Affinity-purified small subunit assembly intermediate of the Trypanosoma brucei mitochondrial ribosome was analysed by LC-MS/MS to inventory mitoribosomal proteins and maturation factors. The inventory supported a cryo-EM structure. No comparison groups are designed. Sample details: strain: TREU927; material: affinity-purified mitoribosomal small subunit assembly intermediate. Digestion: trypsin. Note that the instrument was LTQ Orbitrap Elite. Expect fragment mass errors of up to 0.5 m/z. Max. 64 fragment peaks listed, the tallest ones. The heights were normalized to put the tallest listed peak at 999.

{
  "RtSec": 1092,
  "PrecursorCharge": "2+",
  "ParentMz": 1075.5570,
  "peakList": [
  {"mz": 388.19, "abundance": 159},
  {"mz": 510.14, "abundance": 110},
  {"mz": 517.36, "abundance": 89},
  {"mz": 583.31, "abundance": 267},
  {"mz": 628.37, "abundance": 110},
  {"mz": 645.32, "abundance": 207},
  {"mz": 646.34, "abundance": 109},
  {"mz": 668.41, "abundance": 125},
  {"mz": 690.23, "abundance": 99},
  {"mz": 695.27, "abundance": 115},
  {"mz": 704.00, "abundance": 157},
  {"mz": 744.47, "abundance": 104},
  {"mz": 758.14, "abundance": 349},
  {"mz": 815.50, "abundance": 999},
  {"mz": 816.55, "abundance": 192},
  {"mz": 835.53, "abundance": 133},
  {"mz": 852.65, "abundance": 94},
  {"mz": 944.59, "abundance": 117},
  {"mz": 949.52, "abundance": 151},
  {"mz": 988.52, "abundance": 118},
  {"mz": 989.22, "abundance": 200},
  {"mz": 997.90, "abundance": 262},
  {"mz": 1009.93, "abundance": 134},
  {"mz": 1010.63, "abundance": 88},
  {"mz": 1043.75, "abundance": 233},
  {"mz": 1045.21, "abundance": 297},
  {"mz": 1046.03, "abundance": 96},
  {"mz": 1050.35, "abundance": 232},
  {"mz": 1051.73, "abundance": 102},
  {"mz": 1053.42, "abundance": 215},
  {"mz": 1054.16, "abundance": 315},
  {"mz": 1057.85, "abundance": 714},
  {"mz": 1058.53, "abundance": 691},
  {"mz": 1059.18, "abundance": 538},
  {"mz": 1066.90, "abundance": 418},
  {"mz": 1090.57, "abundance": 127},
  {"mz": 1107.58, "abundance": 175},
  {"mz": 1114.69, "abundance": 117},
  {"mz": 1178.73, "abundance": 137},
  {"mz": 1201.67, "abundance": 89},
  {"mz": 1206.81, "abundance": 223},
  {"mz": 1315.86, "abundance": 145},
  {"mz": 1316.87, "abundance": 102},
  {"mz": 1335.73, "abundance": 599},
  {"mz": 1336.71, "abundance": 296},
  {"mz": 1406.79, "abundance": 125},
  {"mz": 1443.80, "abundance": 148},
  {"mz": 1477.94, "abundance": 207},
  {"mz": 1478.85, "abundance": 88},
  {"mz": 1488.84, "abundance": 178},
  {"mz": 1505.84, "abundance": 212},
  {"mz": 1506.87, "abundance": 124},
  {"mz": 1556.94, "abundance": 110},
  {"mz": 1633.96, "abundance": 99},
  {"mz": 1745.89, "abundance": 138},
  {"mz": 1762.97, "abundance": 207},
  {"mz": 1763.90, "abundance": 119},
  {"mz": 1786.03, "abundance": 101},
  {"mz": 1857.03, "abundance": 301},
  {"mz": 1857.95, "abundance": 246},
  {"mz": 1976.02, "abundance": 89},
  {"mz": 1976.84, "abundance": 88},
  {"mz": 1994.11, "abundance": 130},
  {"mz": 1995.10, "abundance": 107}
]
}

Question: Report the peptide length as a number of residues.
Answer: Number of residues: 20.

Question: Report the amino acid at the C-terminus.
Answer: Arginine [R].

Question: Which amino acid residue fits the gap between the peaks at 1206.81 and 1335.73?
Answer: The separation is 128.92, consistent with glutamate (E) at residue mass 129.04.

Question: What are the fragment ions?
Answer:
| m/z | ion |
|---|---|
| 388.19 | y3 |
| 517.36 | y4 |
| 645.32 | y6 |
| 744.47 | y7 |
| 815.50 | y8 |
| 944.59 | y9 |
| 1043.75 | y10 |
| 1114.69 | y11 |
| 1201.67 | y12 |
| 1315.86 | y13 |
| 1443.80 | y14 |
| 1556.94 | y15 |
| 1786.03 | y17 |
| 1857.03 | y18 |
| 1994.11 | y19 |
| 835.53 | b7 |
| 949.52 | b8 |
| 1107.58 | b10 |
| 1206.81 | b11 |
| 1335.73 | b12 |
| 668.41 | b12^2+ |
| 1406.79 | b13 |
| 704.00 | b13^2+ |
| 1505.84 | b14 |
| 1633.96 | b16 |
| 1762.97 | b17 |
| 1976.02 | b19 |
| 628.37 | y6-17 |
| 1090.57 | b10-17 |
| 1488.84 | b14-17 |
| 1745.89 | b17-17 |
| 1178.73 | a11 |
| 988.52 | b19^2+ or y19-18^2+ |
| 1066.90 | precursor-18^2+ |
| 646.34 | y6 isotope |
| 816.55 | y8 isotope |
| 1316.87 | y13 isotope |
| 1336.71 | b12 isotope |
| 1506.87 | b14 isotope |
| 1763.90 | b17 isotope |
| 1857.95 | y18 isotope |
| 1976.84 | b19 isotope |
| 1995.10 | y19 isotope |

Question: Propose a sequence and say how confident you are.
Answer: RHAQTLQNSAVEAVGAENVR
Assignment confidence: 0.99
Next best: none in contention

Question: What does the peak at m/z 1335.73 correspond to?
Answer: What appears at m/z 1335.73 is b12, namely the first 12 residues (RHAQTLQNSAVE), charge 1+.